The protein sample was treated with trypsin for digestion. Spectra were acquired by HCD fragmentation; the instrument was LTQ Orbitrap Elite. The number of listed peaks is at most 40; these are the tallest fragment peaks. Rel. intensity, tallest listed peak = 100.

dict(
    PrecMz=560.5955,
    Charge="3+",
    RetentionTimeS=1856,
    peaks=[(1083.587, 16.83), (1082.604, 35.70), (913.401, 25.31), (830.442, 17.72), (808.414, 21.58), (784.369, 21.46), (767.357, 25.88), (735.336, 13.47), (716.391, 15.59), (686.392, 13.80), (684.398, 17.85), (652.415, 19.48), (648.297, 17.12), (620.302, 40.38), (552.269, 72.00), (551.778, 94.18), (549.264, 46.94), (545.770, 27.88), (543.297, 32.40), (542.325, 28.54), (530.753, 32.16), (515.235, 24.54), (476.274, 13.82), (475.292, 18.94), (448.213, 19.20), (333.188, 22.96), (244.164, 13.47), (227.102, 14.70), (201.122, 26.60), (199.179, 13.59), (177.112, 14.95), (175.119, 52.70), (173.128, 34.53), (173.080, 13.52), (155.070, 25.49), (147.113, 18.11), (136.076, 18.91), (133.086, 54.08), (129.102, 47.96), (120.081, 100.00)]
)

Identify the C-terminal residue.
R, arginine.

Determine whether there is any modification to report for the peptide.
No modifications to list.

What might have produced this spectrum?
{"IAHADFEEFATDSAR": 0.99}

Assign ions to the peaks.
120.081 (imm(F)) | 175.119 (y1) | 333.188 (y3) | 448.213 (y4) | 549.264 (y5) | 620.302 (y6) | 767.357 (y7) | 784.369 (b7) | 913.401 (b8)

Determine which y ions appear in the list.
y1, y3, y4, y5, y6 and y7.

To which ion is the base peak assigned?
The peak at m/z 120.081 is imm(F): the immonium ion of phenylalanine.

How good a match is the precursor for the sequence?
Compared with the calculated m/z (560.5935), the error amounts to +3.5 ppm.